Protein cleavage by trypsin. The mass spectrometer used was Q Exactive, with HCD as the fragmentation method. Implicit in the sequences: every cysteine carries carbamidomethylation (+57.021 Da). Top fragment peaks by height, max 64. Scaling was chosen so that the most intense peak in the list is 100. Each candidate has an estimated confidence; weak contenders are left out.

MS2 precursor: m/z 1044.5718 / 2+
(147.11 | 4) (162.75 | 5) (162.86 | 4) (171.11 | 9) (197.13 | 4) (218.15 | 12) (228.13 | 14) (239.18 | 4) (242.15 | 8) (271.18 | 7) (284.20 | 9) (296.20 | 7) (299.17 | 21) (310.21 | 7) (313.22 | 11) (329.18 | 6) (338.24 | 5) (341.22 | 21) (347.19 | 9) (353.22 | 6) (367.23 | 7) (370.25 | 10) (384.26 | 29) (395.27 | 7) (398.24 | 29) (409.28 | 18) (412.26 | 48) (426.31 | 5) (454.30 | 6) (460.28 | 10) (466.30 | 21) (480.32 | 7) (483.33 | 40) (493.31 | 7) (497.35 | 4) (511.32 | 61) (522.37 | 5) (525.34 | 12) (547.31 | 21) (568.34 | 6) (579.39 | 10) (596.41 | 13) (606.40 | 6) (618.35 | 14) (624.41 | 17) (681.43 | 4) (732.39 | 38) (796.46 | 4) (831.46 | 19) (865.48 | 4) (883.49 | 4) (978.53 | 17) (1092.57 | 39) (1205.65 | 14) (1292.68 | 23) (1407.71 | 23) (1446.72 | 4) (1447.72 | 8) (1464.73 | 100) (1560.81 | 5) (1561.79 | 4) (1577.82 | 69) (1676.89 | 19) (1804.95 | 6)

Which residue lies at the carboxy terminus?
Lysine, written K.

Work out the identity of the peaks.
147.11: y1; 171.11: b2; 218.15: y2; 228.13: internal-IN; 242.15: internal-LGA; 284.20: b3; 313.22: a4; 329.18: y3-H2O; 341.22: b4; 347.19: y3; 384.26: a5; 412.26: b5; 460.28: y4; 483.33: a6; 493.31: b6-H2O; 511.32: b6; 547.31: y5; 596.41: a7; 606.40: b7-H2O; 618.35: y6; 624.41: b7; 681.43: b8; 732.39: y7; 796.46: b9; 831.46: y8; 865.48: b10-H2O; 883.49: b10; 978.53: y9; 1092.57: y10; 1205.65: y11; 1292.68: y12; 1407.71: y13; 1446.72: y14-H2O; 1447.72: y14-NH3; 1464.73: y14; 1577.82: y15; 1676.89: y16; 1804.95: y18

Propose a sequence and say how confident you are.
GLLGAVLGDSINFVNASLEAK (confident)

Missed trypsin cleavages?
The peptide contains none.

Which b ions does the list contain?
b2, b3, b4, b5, b6, b7, b8, b9 and b10.